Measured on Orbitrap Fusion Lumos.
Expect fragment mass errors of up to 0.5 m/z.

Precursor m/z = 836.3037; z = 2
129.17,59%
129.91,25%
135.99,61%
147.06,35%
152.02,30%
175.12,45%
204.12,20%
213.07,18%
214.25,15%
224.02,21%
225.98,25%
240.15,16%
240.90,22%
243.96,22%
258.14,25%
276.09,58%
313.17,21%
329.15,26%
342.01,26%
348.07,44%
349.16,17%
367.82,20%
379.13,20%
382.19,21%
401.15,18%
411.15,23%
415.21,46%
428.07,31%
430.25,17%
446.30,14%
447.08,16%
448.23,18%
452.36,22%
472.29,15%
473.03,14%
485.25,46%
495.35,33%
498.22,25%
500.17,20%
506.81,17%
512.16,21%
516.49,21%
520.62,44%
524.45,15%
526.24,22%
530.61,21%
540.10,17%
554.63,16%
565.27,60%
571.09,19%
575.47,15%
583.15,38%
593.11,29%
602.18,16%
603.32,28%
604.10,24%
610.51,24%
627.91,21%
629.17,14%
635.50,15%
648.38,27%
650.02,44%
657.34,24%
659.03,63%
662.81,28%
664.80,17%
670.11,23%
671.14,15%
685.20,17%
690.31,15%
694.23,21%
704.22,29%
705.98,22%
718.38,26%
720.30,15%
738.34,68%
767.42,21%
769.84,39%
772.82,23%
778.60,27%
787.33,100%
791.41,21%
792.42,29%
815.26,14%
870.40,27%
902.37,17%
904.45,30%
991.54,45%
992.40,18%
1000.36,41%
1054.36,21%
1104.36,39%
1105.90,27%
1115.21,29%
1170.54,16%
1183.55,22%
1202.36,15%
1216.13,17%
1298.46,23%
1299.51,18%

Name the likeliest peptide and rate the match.
KDDSHSAEDS[+79.9663]EDEK
ID confidence: 95%

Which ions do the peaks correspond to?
{"129.17": "y1-18", "147.06": "y1", "225.98": "b2-18", "243.96": "b2", "258.14": "y2-18", "276.09": "y2", "342.01": "b3-17", "428.07": "b4-18", "446.30": "b4", "565.27": "b5-18", "583.15": "b5", "650.02": "b12-98(2+)", "657.34": "y11(2+)", "670.11": "b6 or y5-17", "704.22": "y6-98", "787.33": "parent-98(2+)", "870.40": "b8", "904.45": "y8-98", "1054.36": "b10-98", "1183.55": "b11-98", "1298.46": "b12-98", "1299.51": "b12-98 isotope"}

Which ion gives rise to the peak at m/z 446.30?
m/z 446.30 = b4; the first 4 residues (KDDS), charge 1+.